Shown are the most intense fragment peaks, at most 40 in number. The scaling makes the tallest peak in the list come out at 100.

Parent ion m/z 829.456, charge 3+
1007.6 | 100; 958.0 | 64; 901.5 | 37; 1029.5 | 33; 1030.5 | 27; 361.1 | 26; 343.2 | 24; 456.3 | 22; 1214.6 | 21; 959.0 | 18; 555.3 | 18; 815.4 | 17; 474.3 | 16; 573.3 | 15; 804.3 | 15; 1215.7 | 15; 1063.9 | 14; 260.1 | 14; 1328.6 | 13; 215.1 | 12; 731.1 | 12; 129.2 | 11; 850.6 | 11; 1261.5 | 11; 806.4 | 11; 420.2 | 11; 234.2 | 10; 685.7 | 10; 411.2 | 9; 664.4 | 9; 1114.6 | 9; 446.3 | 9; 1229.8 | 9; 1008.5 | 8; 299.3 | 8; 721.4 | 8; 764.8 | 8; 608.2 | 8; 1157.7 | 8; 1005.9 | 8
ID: SGDTIVITATSILGKPQPTSVWSK [0.99]
Molecular formula: C111H184N28O36; Bonds covered: 16 of 23
Peak annotations:
- 234.2: y2
- 420.2: y3
- 804.3: y7
- 1029.5: y9
- 1157.7: y10
- 1214.6: y11
- 608.2: y11++
- 664.4: y12++
- 721.4: y13++
- 764.8: y14++
- 815.4: y15++
- 850.6: y16++
- 901.5: y17++
- 958.0: y18++
- 1063.9: y20++
- 260.1: b3
- 361.1: b4
- 474.3: b5
- 573.3: b6
- 343.2: b4-H2O
- 555.3: b6-H2O
- 806.4: y15-NH3++ or y15-H2O++
- 1030.5: y9 isotope
- 1215.7: y11 isotope

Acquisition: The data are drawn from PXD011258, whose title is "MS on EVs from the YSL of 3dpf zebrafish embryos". The sample originates from Danio rerio. Conditions of this sample: material: extracellular vesicles. For digestion, trypsin was used. Instrument = LTQ Orbitrap; fragmentation = HCD. Low-resolution MS/MS; allow 0.5 m/z on fragment masses.